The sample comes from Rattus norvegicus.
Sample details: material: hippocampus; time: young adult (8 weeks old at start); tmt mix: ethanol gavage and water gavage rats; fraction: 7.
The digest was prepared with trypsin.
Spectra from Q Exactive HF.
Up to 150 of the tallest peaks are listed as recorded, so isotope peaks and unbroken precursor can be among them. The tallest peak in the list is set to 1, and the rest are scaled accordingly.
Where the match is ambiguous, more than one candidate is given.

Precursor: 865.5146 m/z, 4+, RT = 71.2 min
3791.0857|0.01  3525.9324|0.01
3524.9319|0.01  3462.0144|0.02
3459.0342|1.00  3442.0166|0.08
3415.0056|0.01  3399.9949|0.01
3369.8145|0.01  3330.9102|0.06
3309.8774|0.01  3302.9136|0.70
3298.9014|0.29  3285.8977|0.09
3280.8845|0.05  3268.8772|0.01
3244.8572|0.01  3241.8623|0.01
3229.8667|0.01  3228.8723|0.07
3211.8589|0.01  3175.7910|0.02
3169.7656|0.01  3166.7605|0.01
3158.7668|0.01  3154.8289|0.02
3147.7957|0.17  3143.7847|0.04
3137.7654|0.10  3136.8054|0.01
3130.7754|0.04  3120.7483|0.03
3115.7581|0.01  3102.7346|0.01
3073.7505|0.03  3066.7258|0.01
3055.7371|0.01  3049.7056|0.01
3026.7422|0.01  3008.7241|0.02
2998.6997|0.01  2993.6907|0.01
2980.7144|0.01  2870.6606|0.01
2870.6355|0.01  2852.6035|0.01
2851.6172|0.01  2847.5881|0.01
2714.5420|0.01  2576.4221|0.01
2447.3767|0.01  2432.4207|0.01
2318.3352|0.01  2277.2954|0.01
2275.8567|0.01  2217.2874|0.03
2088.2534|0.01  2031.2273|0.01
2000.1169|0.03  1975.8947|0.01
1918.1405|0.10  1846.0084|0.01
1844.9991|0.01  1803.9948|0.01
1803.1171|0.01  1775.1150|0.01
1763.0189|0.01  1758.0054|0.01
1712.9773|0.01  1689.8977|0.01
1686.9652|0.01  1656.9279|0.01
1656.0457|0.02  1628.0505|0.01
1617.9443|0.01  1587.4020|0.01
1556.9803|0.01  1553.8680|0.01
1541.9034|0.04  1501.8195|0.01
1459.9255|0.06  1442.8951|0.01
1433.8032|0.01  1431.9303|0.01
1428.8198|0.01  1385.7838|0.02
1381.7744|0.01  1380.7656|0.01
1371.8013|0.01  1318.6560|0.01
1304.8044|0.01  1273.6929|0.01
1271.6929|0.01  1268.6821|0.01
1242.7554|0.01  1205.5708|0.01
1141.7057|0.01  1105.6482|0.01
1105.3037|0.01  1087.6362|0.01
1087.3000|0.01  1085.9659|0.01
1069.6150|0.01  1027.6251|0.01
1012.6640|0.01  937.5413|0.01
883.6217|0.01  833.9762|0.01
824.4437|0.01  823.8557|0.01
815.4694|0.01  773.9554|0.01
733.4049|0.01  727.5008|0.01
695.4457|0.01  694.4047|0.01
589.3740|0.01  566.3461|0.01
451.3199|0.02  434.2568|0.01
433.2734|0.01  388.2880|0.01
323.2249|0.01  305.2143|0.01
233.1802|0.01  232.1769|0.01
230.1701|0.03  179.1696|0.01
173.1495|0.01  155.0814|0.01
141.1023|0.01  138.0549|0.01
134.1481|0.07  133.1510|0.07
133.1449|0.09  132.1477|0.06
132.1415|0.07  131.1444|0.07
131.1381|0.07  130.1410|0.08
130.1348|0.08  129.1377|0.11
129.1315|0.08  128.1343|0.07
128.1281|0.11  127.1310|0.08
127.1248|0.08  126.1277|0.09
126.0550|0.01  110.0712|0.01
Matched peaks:
451.3199 y1 +K[TMTpro]
883.6217 y2 +K[TMTpro]
1012.6640 y3 +E
1141.7057 y4 +E
1242.7554 y5 +T
1371.8013 y6 +E
1428.8198 y7 +G
1541.9034 y8 +L
1656.9279 y9 +D
1803.9948 y10 +F
2000.1169 y12 +PV
2432.4207 y13 +K[TMTpro]
2870.6606 y17
433.2734 b1 +[TMTpro]-Q
589.3740 b2 +R
815.4694 b4 +PE
1027.6251 b6 +VI
1459.9255 b7 +K[TMTpro]
1556.9803 b8 +P
1656.0457 b9 +V
1803.1171 b10 +F
1918.1405 b11 +D
2031.2273 b12 +L
2088.2534 b13 +G
2217.2874 b14 +E
2318.3352 b15 +T
2447.3767 b16 +E
2576.4221 b17 +E
3008.7241 b18 +K[TMTpro]
1442.8951 b7-17
1431.9303 a7
1628.0505 a9
1775.1150 a10
2980.7144 a18
3459.0342 prec
305.2143 cleaved tag
126.1277 reporter ion
127.1248 reporter ion
127.1310 reporter ion
128.1281 reporter ion
128.1343 reporter ion
129.1315 reporter ion
129.1377 reporter ion
130.1348 reporter ion
130.1410 reporter ion
131.1381 reporter ion
131.1444 reporter ion
132.1415 reporter ion
132.1477 reporter ion
133.1449 reporter ion
133.1510 reporter ion
134.1481 reporter ion
Putative peptide: [TMTpro]-QRPEVIK[TMTpro]PVFDLGETEEK[TMTpro]K[TMTpro]
Confidence: 0.90
Mods: a TMTpro tag on the N-terminus, a TMTpro tag on K7, a TMTpro tag on K18 and a TMTpro tag on K19; Monoisotopic mass: 3458.0291 Da; Precursor mass error: +0.1 ppm; Intensity explained: 56%; Backbone bonds with an ion: 16 of 18; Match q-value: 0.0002; Taxon: Rattus norvegicus; Observed mass: 3458.029 Da